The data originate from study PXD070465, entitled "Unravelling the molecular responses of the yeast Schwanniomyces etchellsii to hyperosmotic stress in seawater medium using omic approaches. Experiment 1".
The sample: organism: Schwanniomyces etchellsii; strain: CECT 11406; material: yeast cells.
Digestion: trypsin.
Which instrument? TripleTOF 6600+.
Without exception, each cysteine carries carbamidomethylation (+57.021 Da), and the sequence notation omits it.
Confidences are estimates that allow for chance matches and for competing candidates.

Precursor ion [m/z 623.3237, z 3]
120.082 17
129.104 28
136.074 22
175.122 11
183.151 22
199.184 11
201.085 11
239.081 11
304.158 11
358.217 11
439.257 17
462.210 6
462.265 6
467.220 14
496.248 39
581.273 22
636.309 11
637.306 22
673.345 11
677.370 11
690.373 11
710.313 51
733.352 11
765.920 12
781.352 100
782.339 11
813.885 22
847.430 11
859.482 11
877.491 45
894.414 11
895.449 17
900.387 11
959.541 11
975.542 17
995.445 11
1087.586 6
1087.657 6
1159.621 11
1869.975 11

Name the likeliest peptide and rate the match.
IKPIFYDPLAENYER (confidence 0.99)

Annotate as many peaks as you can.
120.082: imm F, 136.074: imm Y, 175.122: y1+, 304.158: y2+, 358.217: internal PIF, 467.220: y3+, 496.248: y8++, 581.273: y4+, 636.309: internal PIFYD, 710.313: y5+, 781.352: y6+, 813.885: y13++, 847.430: b14++, 859.482: b7-H2O+, 877.491: b7+, 894.414: y7+

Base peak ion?
m/z 781.352 is identified as y6+, representing the last 6 residues (AENYER), charge 1+.

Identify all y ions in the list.
y1, y2, y3, y4, y5, y6, y7, y8 and y13.

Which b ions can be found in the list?
b7 and b14.

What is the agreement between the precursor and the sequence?
Compared with the calculated m/z (623.3245), the error amounts to -1.2 ppm.